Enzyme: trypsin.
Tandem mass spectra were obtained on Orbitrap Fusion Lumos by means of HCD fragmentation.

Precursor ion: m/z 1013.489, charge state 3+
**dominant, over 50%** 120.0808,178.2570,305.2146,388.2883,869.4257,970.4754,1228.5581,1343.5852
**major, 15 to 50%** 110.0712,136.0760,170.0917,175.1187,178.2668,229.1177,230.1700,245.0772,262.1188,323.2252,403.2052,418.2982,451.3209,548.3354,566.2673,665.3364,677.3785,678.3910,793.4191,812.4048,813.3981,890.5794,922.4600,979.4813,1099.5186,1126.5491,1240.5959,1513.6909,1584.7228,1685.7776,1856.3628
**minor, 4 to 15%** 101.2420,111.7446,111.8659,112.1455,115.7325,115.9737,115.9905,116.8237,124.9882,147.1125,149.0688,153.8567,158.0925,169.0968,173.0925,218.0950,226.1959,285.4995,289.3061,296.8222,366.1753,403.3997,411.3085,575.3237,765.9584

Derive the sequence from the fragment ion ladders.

The precursor at m/z 1013.489, charge 3+, has a neutral mass of 3037.445 Da.

Beginning at water plus a proton (19.018), read the y ions from the C-terminus:
y1 175.1187: +156.1009 = R
y ion 403.2052: +228.0865 = possibly M + P, or N + N (order not shown)
y ion 566.2673: +163.0621 = Y
y ion 665.3364: +99.0691 = V
y ion 812.4048: +147.0684 = F
y ion 869.4257: +57.0209 = G
y ion 970.4754: +101.0497 = T
y ion 1099.5186: +129.0432 = E
y ion 1228.5581: +129.0395 = E
y ion 1343.5852: +115.0271 = D
y ion 1513.6909: +170.1057 = possibly A + V, or G + L/I (order not shown)
y ion 1584.7228: +71.0319 = A
y ion 1685.7776: +101.0548 = T
Mass difference, last y ion to MH+: 1352.67 = residues not identified by this step

The b ions, taken from the N-terminus, build up from a proton (1.007):
b ion 678.3910: +677.3837 = residues not identified by this step
b ion 793.4191: +115.0281 = D
b ion 922.4600: +129.0409 = E
b ion 979.4813: +57.0213 = G
b ion 1126.5491: +147.0678 = F
b ion 1240.5959: +114.0468 = N

Joining the ladders at b 1240.5959 and y 1685.7776: 113.09 = L/I

Combined: <677.3837>DEGFNLTA<170.1057>DEETGFVY<228.0865>R. These steps give only the mass of each gap. L stands for leucine or isoleucine, which have the same mass.

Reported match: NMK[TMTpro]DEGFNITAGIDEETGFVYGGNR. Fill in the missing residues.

677.3837: NMK[TMTpro], 677.386 by calculation
170.1057: GI, 170.106 by calculation
228.0865: GGN, 228.086 by calculation
Its calculated mass is 3037.441 Da, and the precursor gives 3037.445.

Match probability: 99%
Fragment matches: 1343.5852 is y12, 970.4754 is y9, 120.0808 is immonium F, 305.2146 is whole tag, 869.4257 is y8, 1228.5581 is y11, 175.1187 is y1, 566.2673 is y5, 1099.5186 is y10, 1513.6909 is y14, 1584.7228 is y15, 793.4191 is b4, 665.3364 is y6, 403.2052 is y4, 262.1188 is internal FN, 548.3354 is internal K[TMTpro]D, 1240.5959 is b8, 812.4048 is y7, 1685.7776 is y16, 677.3785 is internal K[TMTpro]DE, 678.3910 is b3, 245.0772 is internal DE, 1126.5491 is b7, 979.4813 is b6, 136.0760 is immonium Y, 922.4600 is b5, 229.1177 is internal ID, 218.0950 is a2, 158.0925 is y1-NH3, 173.0925 is internal TA